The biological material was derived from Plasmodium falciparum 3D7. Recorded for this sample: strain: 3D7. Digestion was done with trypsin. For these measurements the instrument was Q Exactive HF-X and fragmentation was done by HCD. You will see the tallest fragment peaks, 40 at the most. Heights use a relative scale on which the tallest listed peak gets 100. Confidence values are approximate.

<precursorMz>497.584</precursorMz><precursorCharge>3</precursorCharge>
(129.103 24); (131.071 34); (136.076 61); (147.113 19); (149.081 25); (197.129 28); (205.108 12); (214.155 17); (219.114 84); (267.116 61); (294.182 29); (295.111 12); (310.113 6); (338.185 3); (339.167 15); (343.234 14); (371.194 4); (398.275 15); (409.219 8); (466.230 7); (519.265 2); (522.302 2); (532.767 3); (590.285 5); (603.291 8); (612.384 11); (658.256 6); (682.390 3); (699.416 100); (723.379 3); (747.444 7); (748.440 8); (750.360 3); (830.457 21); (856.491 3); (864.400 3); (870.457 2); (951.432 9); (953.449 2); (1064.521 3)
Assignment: QINALSNFHGDFK (prob. 99%)
Modified residues: none
Theoretical neutral mass: 1489.7314 Da
Explained intensity: 27%
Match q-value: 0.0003
Protein's organism: Plasmodium falciparum
Fragment ions: 129.10: y1-H2O; 147.11: y1; 205.11: y3 2+; 214.16: a2; 294.18: y2; 310.11: internal-HGD; 338.19: b3-H2O; 339.17: b3-NH3; 409.22: b4-H2O; 466.23: y4; 522.30: b5-H2O; 532.77: y9 2+; 590.29: b11-H2O 2+; 603.29: y5; 723.38: b7-H2O; 750.36: y6; 864.40: y7; 870.46: b8-H2O; 951.43: y8; 1064.52: y9